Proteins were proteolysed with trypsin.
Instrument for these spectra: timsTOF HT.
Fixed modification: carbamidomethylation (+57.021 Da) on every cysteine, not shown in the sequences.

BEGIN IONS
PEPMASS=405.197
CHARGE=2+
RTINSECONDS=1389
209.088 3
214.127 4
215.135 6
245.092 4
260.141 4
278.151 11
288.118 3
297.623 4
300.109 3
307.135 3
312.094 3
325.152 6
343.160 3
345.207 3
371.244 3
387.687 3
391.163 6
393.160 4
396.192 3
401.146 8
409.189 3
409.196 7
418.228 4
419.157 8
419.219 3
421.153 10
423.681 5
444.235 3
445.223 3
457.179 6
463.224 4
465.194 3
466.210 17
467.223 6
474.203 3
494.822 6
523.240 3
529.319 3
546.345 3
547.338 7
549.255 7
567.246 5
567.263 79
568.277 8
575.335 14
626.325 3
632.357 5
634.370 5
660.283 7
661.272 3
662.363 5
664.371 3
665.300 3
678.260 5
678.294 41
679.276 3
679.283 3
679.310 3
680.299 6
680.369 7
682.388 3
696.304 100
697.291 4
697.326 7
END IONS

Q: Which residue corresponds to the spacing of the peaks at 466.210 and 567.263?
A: Observed difference: 101.053. Matching residue: threonine (T). Residue mass: 101.048.

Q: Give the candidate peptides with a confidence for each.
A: IETGMMK [confident]

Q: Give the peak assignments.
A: 260.141 -> y2-H2O, 278.151 -> y2, 288.118 -> int. ETG, 396.192 -> prec-H2O++, 409.196 -> y3, 419.157 -> int. ETGM, 466.210 -> y4, 549.255 -> y5-H2O, 567.263 -> y5, 678.294 -> y6-H2O, 679.276 -> y6-NH3, 696.304 -> y6

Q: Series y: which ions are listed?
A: y2, y3, y4, y5 and y6.

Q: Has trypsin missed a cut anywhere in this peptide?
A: No missed sites.

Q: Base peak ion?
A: m/z 696.304 = y6; the last 6 residues (ETGMMK), charge 1+.

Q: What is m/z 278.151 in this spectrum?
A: The peak at m/z 278.151 is the ion y2, which here means the last 2 residues (MK), charge 1+.